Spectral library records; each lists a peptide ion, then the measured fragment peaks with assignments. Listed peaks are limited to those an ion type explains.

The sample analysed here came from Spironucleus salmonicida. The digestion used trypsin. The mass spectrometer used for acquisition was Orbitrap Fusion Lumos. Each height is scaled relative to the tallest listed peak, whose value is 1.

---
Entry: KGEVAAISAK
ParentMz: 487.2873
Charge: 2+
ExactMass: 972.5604
moz: [129.102,130.086,147.113,168.113,169.097,186.124,200.139,201.123,218.150,242.150,270.145,286.139,287.171,297.156,298.140,305.182,315.166,357.176,369.710,396.224,397.208,418.266,478.774,489.302,528.315,539.282,556.308,560.340,641.397,659.408,669.392,738.415,756.427,788.450,809.453,827.461,845.472]
y: [0.56,0.19,0.27,0.02,0.06,0.07,0.05,0.02,0.24,0.05,0.02,0.05,0.02,0.06,0.10,0.46,0.08,0.05,0.07,0.05,0.07,0.18,0.42,0.20,0.02,0.06,0.24,0.34,0.06,0.21,0.19,0.08,0.16,0.19,0.03,0.12,1.00]
label: ["y1-H2O","y1-NH3","y1","b2-H2O","b2-NH3","b2","y2-H2O","y2-NH3","y2","internal-VAA","b6-NH3(2+)","internal-GEV","a3","b3-H2O","b3-NH3","y3","b3","internal-GEVA","b8-H2O(2+)","b4-H2O","b4-NH3","y4","prec-NH3(2+)","y5","a6","b6-NH3","b6","y6","y7-H2O","y7","b7","b8-H2O","b8","y8","b9-H2O","b9","y9"]
Est. probability: 0.99

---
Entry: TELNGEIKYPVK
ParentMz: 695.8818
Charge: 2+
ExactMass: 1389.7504
moz: [129.102,147.112,203.102,231.096,343.232,344.180,506.294,580.834,933.535,1047.573]
y: [0.20,0.15,0.87,1.00,0.68,0.13,0.37,0.64,0.49,0.67]
label: ["y1-H2O","y1","a2","b2","y3","b3","y4","y10(2+)","y8","y9"]
Est. probability: 0.99